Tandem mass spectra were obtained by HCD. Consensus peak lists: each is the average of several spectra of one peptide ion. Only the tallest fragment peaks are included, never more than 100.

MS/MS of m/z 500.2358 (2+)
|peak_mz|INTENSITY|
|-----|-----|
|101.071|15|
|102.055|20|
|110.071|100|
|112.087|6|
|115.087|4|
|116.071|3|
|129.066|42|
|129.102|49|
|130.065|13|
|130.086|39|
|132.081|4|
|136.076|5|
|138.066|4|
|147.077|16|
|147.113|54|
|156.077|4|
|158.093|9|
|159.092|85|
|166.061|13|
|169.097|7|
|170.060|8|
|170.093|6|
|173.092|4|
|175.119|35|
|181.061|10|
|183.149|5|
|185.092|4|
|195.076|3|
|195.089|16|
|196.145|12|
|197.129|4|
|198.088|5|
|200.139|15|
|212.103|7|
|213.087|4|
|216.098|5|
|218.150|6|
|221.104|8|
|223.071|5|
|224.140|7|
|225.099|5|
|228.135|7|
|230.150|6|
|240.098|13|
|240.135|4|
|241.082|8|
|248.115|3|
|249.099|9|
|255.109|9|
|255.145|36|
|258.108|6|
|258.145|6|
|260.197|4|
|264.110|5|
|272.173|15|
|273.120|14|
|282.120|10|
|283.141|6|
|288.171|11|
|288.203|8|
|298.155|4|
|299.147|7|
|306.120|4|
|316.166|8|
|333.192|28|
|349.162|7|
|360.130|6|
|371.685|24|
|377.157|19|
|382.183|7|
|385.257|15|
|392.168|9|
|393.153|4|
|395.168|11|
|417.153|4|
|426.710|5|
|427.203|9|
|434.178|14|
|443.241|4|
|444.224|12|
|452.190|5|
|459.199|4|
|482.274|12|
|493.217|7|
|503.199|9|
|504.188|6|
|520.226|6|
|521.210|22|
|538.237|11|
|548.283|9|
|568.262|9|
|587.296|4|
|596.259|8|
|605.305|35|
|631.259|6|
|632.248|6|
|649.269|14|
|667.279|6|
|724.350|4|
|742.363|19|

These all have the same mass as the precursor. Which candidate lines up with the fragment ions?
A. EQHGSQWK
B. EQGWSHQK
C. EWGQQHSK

Select A (EQHGSQWK). Totals of matched b and y ions: 10 for A, 4 for B and 1 for C.

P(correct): 99%
Interpreted peaks: [(147.113, "y1"), (333.192, "y2"), (548.283, "y4"), (605.305, "y5"), (742.363, "y6"), (371.685, "y6^2+"), (258.108, "b2"), (395.168, "b3"), (452.190, "b4"), (667.279, "b6"), (129.102, "y1-H2O"), (130.086, "y1-NH3"), (316.166, "y2-NH3"), (443.241, "y3-H2O"), (444.224, "y3-NH3"), (587.296, "y5-H2O"), (724.350, "y6-H2O"), (426.710, "y7-H2O^2+"), (427.203, "y7-NH3^2+"), (240.098, "b2-H2O"), (241.082, "b2-NH3"), (377.157, "b3-H2O"), (434.178, "b4-H2O"), (521.210, "b5-H2O"), (649.269, "b6-H2O"), (102.055, "a1"), (195.089, "internal-HG"), (198.088, "internal-SQ-H2O"), (216.098, "internal-SQ"), (255.109, "internal-GSQ-H2O"), (264.110, "internal-HGS-H2O"), (273.120, "internal-GSQ"), (282.120, "internal-HGS"), (459.199, "internal-GSQW"), (101.071, "immonium Q"), (110.071, "immonium H"), (159.092, "immonium W")]